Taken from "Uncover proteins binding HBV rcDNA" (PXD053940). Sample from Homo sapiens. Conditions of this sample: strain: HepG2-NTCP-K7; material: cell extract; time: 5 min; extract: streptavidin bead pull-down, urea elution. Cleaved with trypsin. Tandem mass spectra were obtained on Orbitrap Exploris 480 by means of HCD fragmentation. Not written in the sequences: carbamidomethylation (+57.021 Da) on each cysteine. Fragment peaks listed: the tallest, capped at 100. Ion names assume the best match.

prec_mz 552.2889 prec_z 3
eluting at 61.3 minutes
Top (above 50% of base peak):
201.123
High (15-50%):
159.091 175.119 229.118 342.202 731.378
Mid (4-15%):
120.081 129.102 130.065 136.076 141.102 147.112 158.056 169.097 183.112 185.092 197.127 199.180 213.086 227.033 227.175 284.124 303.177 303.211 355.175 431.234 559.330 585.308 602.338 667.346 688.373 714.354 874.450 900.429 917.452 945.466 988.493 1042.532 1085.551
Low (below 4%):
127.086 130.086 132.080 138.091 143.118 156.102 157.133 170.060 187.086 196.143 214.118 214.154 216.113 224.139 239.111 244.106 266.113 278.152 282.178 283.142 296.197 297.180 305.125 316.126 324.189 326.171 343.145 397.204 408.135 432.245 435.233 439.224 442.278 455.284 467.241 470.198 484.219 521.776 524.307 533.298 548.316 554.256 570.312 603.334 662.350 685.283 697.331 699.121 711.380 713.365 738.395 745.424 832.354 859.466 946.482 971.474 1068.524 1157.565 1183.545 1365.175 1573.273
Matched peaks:
mz,ion
175.119,y1+
303.177,y2+
431.234,y3+
602.338,y4+
731.378,y5+
917.452,y6+
988.493,y7+
1085.551,y8+
229.118,b2+
342.202,b3+
455.284,b4+
570.312,b5+
738.395,b7+
585.308,y4-NH3+
713.365,y5-H2O+
714.354,y5-NH3+
900.429,y6-NH3+
971.474,y7-NH3+
1068.524,y8-NH3+
1183.545,y9-NH3+
324.189,b3-H2O+
201.123,a2+
141.102,int PA-CO
169.097,int PA
185.092,int DP-CO
199.180,int LL-CO
213.086,int DP
227.175,int LL
284.124,int DPA
316.126,int WE
326.171,int LDP
355.175,int PAW
484.219,int PAWE
159.091,imm(W)
Shortlist: {"DLLLDPAWEK(carb)QQR": "fairly high"}
Modified residues: carbamylation on K10
Chemical formula: C73H115N21O23
Precursor error: -1.6 ppm
Intensity explained: 63%
Cleavages seen: 11 of 12
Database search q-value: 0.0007
Measured neutral mass: 1653.845 Da